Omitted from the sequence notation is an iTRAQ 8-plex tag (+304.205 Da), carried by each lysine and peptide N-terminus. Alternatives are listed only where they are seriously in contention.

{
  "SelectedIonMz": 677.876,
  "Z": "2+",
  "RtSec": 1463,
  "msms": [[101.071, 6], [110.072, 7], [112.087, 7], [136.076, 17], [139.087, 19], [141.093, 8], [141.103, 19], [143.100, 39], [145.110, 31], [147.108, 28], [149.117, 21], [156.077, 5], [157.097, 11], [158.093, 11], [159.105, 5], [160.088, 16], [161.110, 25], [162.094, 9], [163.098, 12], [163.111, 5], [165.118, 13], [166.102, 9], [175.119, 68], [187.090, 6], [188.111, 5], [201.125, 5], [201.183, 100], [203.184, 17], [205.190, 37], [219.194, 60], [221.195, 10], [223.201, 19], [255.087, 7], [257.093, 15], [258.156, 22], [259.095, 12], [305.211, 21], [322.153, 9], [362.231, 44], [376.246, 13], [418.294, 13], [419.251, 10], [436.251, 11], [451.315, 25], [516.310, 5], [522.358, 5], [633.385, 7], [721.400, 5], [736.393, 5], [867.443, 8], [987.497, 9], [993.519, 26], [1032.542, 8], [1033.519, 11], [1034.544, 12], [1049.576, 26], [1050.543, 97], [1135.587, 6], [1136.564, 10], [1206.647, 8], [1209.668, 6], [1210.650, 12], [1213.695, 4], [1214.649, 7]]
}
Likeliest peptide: GPGYGMLSIR
Est. probability: 0.99
Modified residues: only the fixed ones
Molecular formula: C53[13C]7H99N16[15N]O16S
Calculated mass: 1353.7382 Da
Intensity explained: 19%
Cleavages seen: 5 of 9
Protein match: 2-oxoisovalerate dehydrogenase subunit alpha (A0A3Q1FVC0)
Taxon: Acanthochromis polyacanthus
Neutral mass: 1353.737 Da
Matched peaks:
112.087 Imm-R-NH3
136.076 Imm-Y
158.093 y1-NH3
175.119 y1
305.211 tag ion
362.231 b1
516.310 b3
736.393 b5
867.443 b6
993.519 y9

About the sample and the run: Taxonomy: Acanthochromis polyacanthus. The sample: material: whole brain; time: juvenile, 5 weeks old; extract: protein, tryptic peptides, SCX fractionated; mixed channels: control and elevated CO2 (short-term, long-term, inter-generational) for sensitive and tolerant parental phenotypes. Protease for the digest: trypsin. Acquisition was done on Q Exactive HF.